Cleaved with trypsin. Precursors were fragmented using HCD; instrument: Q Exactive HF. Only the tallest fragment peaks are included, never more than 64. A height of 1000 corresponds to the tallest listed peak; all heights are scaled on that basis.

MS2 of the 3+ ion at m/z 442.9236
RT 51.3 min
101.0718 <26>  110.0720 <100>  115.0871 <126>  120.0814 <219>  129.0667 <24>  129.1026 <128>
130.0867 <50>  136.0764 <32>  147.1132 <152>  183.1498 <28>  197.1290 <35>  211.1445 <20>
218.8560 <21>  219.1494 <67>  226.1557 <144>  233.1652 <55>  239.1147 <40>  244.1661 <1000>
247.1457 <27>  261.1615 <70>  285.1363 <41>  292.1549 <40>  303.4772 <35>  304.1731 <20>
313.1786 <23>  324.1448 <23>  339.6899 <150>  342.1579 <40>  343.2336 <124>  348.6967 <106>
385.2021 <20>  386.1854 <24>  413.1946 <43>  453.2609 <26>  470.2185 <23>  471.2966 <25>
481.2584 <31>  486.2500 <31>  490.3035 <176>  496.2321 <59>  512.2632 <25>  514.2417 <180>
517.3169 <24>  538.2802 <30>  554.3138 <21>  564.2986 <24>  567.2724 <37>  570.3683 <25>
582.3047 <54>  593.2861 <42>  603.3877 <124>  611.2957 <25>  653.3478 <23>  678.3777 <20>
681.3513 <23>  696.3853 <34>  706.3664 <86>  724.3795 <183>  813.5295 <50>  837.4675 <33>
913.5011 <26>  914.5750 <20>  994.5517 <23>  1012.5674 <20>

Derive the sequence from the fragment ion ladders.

The precursor appears at m/z 442.9236 with charge 3+; its neutral mass is 1325.749 Da.

With water plus a proton (19.018) as the starting point, the y ladder from the C-terminus reads:
y1 147.1132: +128.0954 = K
y2 244.1661: +97.0529 = P
y3 343.2336: +99.0675 = V
y4 490.3035: +147.0699 = F
y5 603.3877: +113.0842 = L/I
y7 813.5295: +210.1418 = a gap, perhaps L/I + P
y8 914.5750: +101.0455 = T
What remains between the final y ion and the whole peptide (MH+)? 412.18 = a stretch that the mass alone does not identify

The b series is read from the N-terminus and starts from a proton (1.007):
b? 129.0667: +128.0594 = a gap, perhaps Q, or A + G
b? 413.1946: +284.1279 = a gap, perhaps F + H
b? 514.2417: +101.0471 = T
b? 611.2957: +97.0540 = P
b? 724.3795: +113.0838 = L/I
b? 837.4675: +113.0880 = L/I

Reading, N- to C-terminus: {128.0594}{284.1279}TPLLFVPK (unresolved stretches are given as masses). L = Leu or Ile.

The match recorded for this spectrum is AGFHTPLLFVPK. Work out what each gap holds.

Gap 128.0594 -> AG (128.059)
Gap 284.1279 -> FH (284.127)
Peptide mass: 1325.750 Da (calculated).

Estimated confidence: 0.99
Peak annotations:
147.11 y1
244.17 y2
343.23 y3
490.30 y4
603.39 y5
813.53 y7
914.58 y8
129.07 b2
413.19 b4
514.24 b5
611.30 b6
724.38 b7
837.47 b8
129.10 y1-H2O
130.09 y1-NH3
226.16 y2-H2O
517.32 y9-H2O++
496.23 b5-H2O
593.29 b6-H2O
706.37 b7-H2O
101.07 a2
385.20 a4
486.25 a5
696.39 a7
183.15 internal-PL-CO
197.13 internal-VP
211.14 internal-PL
219.15 internal-FV-CO
233.17 internal-LF-CO
239.11 internal-HT
247.15 internal-FV
261.16 internal-LF
285.14 internal-FH
342.16 internal-GFH
386.19 internal-FHT
471.30 internal-PLLF
570.37 internal-PLLFV
110.07 imm. H
120.08 imm. F